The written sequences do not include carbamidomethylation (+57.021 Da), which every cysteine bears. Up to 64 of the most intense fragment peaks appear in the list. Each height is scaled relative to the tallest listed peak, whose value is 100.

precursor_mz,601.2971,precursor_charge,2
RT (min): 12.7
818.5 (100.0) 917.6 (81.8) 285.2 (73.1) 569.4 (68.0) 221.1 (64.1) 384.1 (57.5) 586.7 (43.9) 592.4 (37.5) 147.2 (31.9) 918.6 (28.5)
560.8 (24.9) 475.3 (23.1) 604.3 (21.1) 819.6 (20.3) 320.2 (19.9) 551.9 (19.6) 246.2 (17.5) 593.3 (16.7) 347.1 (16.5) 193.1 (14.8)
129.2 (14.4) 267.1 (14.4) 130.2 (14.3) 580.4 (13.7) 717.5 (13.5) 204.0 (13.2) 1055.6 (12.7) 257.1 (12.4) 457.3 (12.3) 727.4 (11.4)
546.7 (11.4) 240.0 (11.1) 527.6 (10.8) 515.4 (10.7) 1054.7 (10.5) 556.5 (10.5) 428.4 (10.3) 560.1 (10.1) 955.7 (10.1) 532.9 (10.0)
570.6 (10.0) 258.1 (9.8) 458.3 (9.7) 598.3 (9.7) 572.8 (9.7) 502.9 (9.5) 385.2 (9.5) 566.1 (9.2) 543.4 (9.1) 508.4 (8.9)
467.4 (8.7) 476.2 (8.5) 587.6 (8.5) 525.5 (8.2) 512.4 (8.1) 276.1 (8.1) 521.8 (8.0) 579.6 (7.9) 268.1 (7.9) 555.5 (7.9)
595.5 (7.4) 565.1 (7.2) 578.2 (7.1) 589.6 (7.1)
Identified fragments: 129.2 = y1-H2O | 147.2 = y1 | 257.1 = a2 | 267.1 = b2-H2O | 276.1 = y2 | 285.2 = b2 | 347.1 = y3 | 384.1 = b3 | 385.2 = b3 isotope | 428.4 = b7++ | 457.3 = y4-H2O or a4 | 475.3 = y4 | 476.2 = y4 isotope | 580.4 = b5-H2O | 592.4 = p-H2O++ | 598.3 = b5 | 604.3 = y5 | 717.5 = y6 | 727.4 = b6 | 818.5 = y7 | 819.6 = y7 isotope | 917.6 = y8 | 918.6 = y8 isotope | 1054.7 = y9 | 1055.6 = b9
Proposed peptides:
* M[Oxidation]HVTIEQAEK, 98%
Monoisotopic mass: 1200.5809 Da; Explained intensity: 53%; Bond coverage: 9 of 9; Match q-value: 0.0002; Protein match: Formaldehyde-sensing protein EfgA (efgA, P0DX96); Residues: 1-10; Taxon: Methylorubrum extorquens; Neutral mass: 1200.580 Da; Stretches of unproven order: none

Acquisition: The sample analysed here came from Methylorubrum extorquens PA1. Sample details: strain: PA1; material: bacterial cells. Proteins were cut into peptides with trypsin. The instrument in this experiment was Orbitrap Fusion; ions were fragmented by HCD. The fragment scans are low resolution (about ±0.5 m/z).